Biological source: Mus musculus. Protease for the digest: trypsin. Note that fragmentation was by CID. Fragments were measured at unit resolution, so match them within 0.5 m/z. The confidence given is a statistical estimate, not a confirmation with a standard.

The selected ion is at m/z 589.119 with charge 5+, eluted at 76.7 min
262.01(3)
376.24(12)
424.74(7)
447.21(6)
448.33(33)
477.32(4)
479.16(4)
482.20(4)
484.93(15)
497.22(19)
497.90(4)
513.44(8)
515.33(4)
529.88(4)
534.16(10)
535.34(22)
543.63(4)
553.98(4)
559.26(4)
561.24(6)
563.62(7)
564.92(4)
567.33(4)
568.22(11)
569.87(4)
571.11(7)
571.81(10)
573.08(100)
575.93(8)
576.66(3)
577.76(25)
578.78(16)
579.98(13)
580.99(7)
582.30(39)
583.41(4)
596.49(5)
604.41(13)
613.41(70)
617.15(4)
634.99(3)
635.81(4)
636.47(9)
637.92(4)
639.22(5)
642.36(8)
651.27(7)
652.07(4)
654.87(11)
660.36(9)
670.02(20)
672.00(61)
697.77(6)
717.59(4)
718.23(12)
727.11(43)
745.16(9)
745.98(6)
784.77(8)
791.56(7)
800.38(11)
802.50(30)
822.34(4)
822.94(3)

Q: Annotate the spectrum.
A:
376.24,y1
477.32,y2
534.16,y12+++
577.76,y8++
613.41,y9++
636.47,b9++
639.22,b4
672.00,b10++
727.11,y11++
800.38,y12++
802.50,b5 or b12++

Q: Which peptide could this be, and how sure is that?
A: [TMT6plex]-SNAHYNLQNAFNLAEQHLGLTK[TMT6plex]
Match confidence: near certain

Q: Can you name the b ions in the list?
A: b4, b9 and b10.

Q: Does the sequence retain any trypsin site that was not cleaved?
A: None present.